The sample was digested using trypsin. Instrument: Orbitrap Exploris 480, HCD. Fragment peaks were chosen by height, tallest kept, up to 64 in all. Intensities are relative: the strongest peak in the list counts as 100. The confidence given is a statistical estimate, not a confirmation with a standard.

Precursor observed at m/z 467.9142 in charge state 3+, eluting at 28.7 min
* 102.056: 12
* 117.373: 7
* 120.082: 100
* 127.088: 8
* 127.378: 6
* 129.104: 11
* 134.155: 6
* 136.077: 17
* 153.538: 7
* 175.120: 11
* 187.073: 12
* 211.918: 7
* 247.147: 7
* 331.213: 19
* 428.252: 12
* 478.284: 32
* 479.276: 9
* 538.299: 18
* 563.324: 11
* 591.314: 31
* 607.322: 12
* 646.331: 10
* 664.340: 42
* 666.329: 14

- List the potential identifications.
    KDLAYFGEFGVR [very strong, 99%]

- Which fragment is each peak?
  {"y1": 175.120, "y3": 331.213, "y4": 478.284, "y5": 607.322, "y6": 664.340, "b4": 428.252, "b5": 591.314, "y6-18": 646.331, "a5": 563.324, "int GE": 187.073, "Imm-E": 102.056, "Imm-F": 120.082, "Imm-Y": 136.077}

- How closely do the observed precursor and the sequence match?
  Since the calculated m/z is 467.9102, the error works out to +8.5 ppm.